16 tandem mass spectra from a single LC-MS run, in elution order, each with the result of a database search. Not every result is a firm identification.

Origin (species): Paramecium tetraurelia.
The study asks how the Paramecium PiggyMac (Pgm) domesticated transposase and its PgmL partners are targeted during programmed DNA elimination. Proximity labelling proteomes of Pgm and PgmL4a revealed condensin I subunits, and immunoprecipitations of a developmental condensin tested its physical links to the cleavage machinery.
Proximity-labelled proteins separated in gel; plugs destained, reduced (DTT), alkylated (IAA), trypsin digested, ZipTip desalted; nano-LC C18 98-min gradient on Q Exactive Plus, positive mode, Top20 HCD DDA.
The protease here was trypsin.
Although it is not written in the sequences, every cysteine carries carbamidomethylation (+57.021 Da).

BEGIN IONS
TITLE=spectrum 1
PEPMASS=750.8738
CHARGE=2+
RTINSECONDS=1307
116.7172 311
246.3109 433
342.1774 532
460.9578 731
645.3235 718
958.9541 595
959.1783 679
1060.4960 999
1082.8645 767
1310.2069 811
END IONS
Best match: NVQVAADSAPGSQTR
Estimated probability: 0.60
Observed mass: 1499.733 Da
Peak labels: 645.3235 (y6); 1060.4960 (y11); 342.1774 (b3)

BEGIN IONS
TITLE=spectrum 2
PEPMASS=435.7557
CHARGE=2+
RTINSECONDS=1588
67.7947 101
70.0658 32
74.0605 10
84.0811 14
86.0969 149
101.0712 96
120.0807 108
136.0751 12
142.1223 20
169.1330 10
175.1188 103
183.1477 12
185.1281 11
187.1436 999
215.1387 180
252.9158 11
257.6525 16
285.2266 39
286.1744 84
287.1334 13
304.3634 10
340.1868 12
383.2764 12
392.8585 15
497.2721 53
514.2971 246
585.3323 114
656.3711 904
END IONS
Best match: TIAAPIER
Estimated probability: 0.95
Calculated mass: 869.4971 Da | Cleavages seen: 4 of 7 | Observed mass: 869.497 Da | Residues whose order the peaks leave open: T1-I2, P5-E7
Peak labels: 175.1188 (y1); 514.2971 (y4); 257.6525 (y4(2+)); 585.3323 (y5); 656.3711 (y6); 215.1387 (b2); 286.1744 (b3); 287.1334 (y2-NH3); 497.2721 (y4-NH3); 74.0605 (a1); 187.1436 (a2); 185.1281 (internal IA); 340.1868 (internal PIE); 70.0658 (imm. P); 86.0969 (imm. L/I)

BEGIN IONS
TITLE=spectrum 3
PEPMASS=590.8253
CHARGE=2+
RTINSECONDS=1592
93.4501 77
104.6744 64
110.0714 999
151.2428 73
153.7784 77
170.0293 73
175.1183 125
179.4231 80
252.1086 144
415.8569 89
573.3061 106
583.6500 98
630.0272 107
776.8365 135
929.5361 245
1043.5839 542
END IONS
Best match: HNNTDIVVIR
Estimated probability: 0.90
Calculated mass: 1179.6360 Da | Cleavages seen: 3 of 9 | Observed mass: 1179.636 Da | Residues whose order the peaks leave open: N3-I9
Peak labels: 175.1183 (y1); 929.5361 (y8); 1043.5839 (y9); 252.1086 (b2); 110.0714 (imm. H)

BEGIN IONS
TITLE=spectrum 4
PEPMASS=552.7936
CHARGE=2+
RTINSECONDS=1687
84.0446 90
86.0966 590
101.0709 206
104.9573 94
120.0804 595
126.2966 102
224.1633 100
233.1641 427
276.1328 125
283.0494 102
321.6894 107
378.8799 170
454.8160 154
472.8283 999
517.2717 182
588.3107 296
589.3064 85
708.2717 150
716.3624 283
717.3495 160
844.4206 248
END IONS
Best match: LFQQAVENR
Estimated probability: 0.99
Calculated mass: 1103.5724 Da | Cleavages seen: 4 of 8 | Observed mass: 1103.573 Da | Residues whose order the peaks leave open: L1-F2, V6-R9
Peak labels: 716.3624 (y6); 844.4206 (y7); 517.2717 (b4); 588.3107 (b5); 233.1641 (a2); 276.1328 (internal FQ); 84.0446 (imm. E-H2O); 86.0966 (imm. L/I); 101.0709 (imm. Q); 120.0804 (imm. F)

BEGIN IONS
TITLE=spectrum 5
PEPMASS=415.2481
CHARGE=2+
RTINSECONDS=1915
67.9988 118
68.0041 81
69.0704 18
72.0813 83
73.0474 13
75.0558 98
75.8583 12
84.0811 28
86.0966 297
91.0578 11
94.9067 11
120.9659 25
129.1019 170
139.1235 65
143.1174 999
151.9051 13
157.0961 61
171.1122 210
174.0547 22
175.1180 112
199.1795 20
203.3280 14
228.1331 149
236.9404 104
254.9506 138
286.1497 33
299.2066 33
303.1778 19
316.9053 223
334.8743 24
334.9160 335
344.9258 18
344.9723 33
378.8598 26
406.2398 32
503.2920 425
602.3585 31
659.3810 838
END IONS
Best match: GIGVSLQR
Estimated probability: 0.98
Calculated mass: 828.4818 Da | Cleavages seen: 5 of 7 | Observed mass: 828.482 Da | Residues whose order the peaks leave open: G1-I2, S5-L6
Peak labels: 175.1180 (y1); 303.1778 (y2); 503.2920 (y4); 602.3585 (y5); 659.3810 (y6); 171.1122 (b2); 228.1331 (b3); 286.1497 (y2-NH3); 143.1174 (a2); 406.2398 (precursor-H2O(2+)); 129.1019 (internal GV-CO); 157.0961 (internal GV); 72.0813 (imm. V); 86.0966 (imm. L/I)

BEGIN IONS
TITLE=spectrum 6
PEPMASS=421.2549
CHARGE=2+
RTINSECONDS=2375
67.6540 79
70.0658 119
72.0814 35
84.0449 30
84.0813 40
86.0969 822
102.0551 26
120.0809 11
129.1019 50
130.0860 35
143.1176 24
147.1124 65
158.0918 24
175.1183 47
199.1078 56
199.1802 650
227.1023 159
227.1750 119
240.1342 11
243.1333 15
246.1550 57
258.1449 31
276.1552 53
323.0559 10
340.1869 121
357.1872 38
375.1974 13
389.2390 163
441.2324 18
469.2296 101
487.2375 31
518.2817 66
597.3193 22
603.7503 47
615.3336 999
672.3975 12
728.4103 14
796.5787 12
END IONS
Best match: LLPELEK
Estimated probability: 0.99
Calculated mass: 840.4957 Da | Cleavages seen: 6 of 6 | Observed mass: 840.495 Da | Residues whose order the peaks leave open: none
Peak labels: 147.1124 (y1); 276.1552 (y2); 389.2390 (y3); 518.2817 (y4); 615.3336 (y5); 728.4103 (y6); 227.1750 (b2); 129.1019 (y1-H2O); 130.0860 (y1-NH3); 258.1449 (y2-H2O); 597.3193 (y5-H2O); 199.1802 (a2); 199.1078 (internal PE-CO); 227.1023 (internal PE); 243.1333 (internal EL); 340.1869 (internal LPE); 469.2296 (internal PELE); 70.0658 (imm. P); 84.0449 (imm. E-H2O); 84.0813 (imm. K-NH3); 86.0969 (imm. L/I); 102.0551 (imm. E)

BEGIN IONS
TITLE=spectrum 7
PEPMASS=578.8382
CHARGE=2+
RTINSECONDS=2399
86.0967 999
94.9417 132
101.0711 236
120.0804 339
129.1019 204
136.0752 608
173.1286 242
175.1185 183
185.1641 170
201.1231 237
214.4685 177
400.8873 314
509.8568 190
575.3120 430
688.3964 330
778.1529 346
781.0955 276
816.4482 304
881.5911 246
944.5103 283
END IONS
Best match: IVQQISALER
Estimated probability: 0.99
Calculated mass: 1155.6612 Da | Cleavages seen: 5 of 9 | Observed mass: 1155.662 Da | Residues whose order the peaks leave open: I1-V2, S6-E9
Peak labels: 175.1185 (y1); 575.3120 (y5); 688.3964 (y6); 816.4482 (y7); 944.5103 (y8); 185.1641 (a2); 173.1286 (internal IS-CO); 201.1231 (internal IS); 86.0967 (imm. L/I); 101.0711 (imm. Q)

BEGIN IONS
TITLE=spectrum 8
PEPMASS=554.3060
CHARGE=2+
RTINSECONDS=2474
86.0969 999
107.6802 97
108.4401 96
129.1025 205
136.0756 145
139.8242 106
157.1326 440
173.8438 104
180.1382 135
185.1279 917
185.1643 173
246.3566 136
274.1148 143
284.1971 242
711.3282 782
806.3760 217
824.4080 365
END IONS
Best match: LAVLTADYNK
Estimated probability: 0.90
Calculated mass: 1106.5972 Da | Cleavages seen: 3 of 9 | Observed mass: 1106.597 Da | Residues whose order the peaks leave open: L1-A2, T5-K10
Peak labels: 711.3282 (y6); 824.4080 (y7); 185.1279 (b2); 284.1971 (b3); 129.1025 (y1-H2O); 157.1326 (a2); 86.0969 (imm. L/I); 136.0756 (imm. Y)

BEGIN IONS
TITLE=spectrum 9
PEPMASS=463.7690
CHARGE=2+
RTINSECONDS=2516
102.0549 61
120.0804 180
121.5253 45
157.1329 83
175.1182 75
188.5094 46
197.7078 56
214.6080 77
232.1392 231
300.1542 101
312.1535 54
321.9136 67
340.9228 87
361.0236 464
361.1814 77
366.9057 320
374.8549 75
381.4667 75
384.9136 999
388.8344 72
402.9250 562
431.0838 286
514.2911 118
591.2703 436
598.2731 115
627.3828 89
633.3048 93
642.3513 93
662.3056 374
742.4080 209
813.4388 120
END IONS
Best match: IADIPLER
Estimated probability: 0.90
Calculated mass: 925.5233 Da | Cleavages seen: 5 of 7 | Observed mass: 925.523 Da | Residues whose order the peaks leave open: P5-E7
Peak labels: 175.1182 (y1); 514.2911 (y4); 627.3828 (y5); 742.4080 (y6); 813.4388 (y7); 300.1542 (b3); 157.1329 (a2); 102.0549 (imm. E)

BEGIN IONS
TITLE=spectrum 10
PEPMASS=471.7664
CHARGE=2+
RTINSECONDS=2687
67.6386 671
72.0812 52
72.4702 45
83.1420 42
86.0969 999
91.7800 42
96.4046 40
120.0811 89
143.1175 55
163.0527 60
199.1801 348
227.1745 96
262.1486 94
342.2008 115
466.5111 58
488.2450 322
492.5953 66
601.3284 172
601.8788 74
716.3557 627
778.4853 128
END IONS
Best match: LLDLPESR
Estimated probability: 0.98
Calculated mass: 941.5182 Da | Cleavages seen: 4 of 7 | From protein: Tr-type G domain-containing protein (GSPATT00024524001, A0E926) | Observed mass: 941.518 Da | Residues whose order the peaks leave open: P5-E6, S7-R8
Peak labels: 262.1486 (y2); 488.2450 (y4); 601.3284 (y5); 716.3557 (y6); 227.1745 (b2); 342.2008 (b3); 199.1801 (a2); 86.0969 (imm. L/I)

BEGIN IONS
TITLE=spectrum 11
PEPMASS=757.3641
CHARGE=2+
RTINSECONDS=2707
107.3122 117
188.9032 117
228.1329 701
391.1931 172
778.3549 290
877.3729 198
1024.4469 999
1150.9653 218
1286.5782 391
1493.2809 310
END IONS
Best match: VQYVFCTGNVGNR
Estimated probability: 0.90
Calculated mass: 1512.7143 Da | Cleavages seen: 3 of 12 | Observed mass: 1512.714 Da | Residues whose order the peaks leave open: V1-Q2, F5-R13
Peak labels: 1024.4469 (y9); 1286.5782 (y11); 228.1329 (b2); 391.1931 (b3)

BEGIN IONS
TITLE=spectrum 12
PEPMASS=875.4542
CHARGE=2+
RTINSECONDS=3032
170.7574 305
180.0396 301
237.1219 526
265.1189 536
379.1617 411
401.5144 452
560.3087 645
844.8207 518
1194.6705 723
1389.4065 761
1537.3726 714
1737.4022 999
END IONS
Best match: TYNLATNTPTIAQDVK
Estimated probability: 0.60
Observed mass: 1748.894 Da
Peak labels: 560.3087 (y5); 265.1189 (b2); 379.1617 (b3); 237.1219 (a2)

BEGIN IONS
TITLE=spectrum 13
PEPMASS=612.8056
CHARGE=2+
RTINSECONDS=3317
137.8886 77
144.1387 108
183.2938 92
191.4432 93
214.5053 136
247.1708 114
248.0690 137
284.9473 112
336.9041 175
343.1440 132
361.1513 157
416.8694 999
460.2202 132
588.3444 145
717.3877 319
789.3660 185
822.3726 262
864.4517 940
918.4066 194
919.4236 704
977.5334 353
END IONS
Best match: CSLFEVSNIR
Estimated probability: 0.90
Calculated mass: 1223.5969 Da | Cleavages seen: 4 of 9 | From protein: Uncharacterized protein (GSPATT00005249001, A0BPN2) | Observed mass: 1223.597 Da | Residues whose order the peaks leave open: C1-S2, V6-R10
Peak labels: 588.3444 (y5); 717.3877 (y6); 864.4517 (y7); 977.5334 (y8); 248.0690 (b2); 361.1513 (b3); 343.1440 (b3-H2O)

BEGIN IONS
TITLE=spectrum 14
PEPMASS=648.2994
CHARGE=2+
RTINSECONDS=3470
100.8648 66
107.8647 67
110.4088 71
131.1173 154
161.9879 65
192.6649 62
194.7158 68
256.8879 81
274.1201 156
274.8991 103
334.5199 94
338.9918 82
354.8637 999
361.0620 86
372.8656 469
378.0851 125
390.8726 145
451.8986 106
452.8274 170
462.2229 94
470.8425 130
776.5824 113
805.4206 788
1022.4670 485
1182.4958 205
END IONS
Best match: ICGCPVFEWK
Estimated probability: 0.90
Calculated mass: 1294.5839 Da | Cleavages seen: 3 of 9 | Observed mass: 1294.584 Da | Residues whose order the peaks leave open: G3-C4, P5-K10
Peak labels: 805.4206 (y6); 1022.4670 (y8); 1182.4958 (y9); 274.1201 (b2)

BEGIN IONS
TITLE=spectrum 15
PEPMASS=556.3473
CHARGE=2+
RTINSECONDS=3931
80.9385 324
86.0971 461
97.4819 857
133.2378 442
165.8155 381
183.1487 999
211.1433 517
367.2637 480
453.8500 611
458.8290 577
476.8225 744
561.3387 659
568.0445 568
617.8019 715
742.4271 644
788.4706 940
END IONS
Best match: IPILNPVFAK
Estimated probability: 0.90
Calculated mass: 1110.6801 Da | Cleavages seen: 3 of 9 | From protein: acetyl-CoA C-acetyltransferase (GSPATT00026070001, A0EEK7) | Observed mass: 1110.680 Da | Residues whose order the peaks leave open: I1-P2, L4-N5, P6-K10
Peak labels: 561.3387 (y5); 788.4706 (y7); 211.1433 (b2); 183.1487 (a2); 86.0971 (imm. L/I)

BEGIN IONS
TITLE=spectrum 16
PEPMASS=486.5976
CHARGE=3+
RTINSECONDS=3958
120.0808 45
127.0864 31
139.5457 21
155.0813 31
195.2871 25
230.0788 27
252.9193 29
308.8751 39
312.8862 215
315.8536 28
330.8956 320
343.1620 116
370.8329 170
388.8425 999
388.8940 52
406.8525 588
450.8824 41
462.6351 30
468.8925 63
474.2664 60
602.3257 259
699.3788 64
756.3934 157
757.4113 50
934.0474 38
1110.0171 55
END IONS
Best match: NDIIFVGPGADAIR
Estimated probability: 0.90
Calculated mass: 1456.7674 Da | Cleavages seen: 6 of 13 | From protein: Uncharacterized protein (GSPATT00001876001, A0D718) | Observed mass: 1456.771 Da | Residues whose order the peaks leave open: N1-D2, I4-V6, G9-A10, D11-R14
Peak labels: 474.2664 (y4); 602.3257 (y6); 699.3788 (y7); 756.3934 (y8); 230.0788 (b2); 343.1620 (b3); 120.0808 (imm. F)